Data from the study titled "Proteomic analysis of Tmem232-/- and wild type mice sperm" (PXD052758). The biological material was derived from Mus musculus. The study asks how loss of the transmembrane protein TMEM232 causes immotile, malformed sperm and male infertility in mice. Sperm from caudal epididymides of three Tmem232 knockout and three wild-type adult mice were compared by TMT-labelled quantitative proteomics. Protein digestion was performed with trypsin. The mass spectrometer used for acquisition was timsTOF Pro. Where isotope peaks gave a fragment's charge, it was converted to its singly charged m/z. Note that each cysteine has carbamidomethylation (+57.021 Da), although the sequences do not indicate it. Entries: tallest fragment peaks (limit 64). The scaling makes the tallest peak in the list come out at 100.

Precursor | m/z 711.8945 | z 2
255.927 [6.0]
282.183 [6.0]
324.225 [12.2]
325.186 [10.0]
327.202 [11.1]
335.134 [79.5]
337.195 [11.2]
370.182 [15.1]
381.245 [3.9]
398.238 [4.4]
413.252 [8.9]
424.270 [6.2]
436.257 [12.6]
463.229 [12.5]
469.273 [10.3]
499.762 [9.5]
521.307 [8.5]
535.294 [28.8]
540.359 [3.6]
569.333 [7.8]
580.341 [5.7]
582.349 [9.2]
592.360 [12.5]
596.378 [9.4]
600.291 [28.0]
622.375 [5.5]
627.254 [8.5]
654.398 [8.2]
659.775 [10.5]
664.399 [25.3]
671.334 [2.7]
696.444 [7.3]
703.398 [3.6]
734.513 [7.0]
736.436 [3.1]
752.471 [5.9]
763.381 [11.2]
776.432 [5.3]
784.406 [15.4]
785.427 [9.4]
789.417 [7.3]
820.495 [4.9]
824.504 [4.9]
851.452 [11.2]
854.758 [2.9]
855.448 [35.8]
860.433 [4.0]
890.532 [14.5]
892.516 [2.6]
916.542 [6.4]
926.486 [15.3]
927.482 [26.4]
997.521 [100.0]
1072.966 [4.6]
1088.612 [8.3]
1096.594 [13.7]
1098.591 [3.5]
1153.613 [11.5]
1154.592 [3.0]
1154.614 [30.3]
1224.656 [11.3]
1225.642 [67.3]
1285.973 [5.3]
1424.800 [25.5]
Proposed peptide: VVAGVATALGHKYH
Probability: 0.90
Competing matches: none close
PTMs: none
Precursor mass error: -2.4 ppm
Cleavages seen: 5 of 13
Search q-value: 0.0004
From protein: Beta-globin (Hbbt1, A8DUP7)
Residues: 134-147
Organism: Mus musculus
Observed mass: 1421.774 Da
Order not fixed by the main ion series: T7-H14
Labelled peaks:
mz,ion
926.486,y8
997.521,y9
1096.594,y10
1153.613,y11
1224.656,y12
327.202,b4
580.341,b7-H2O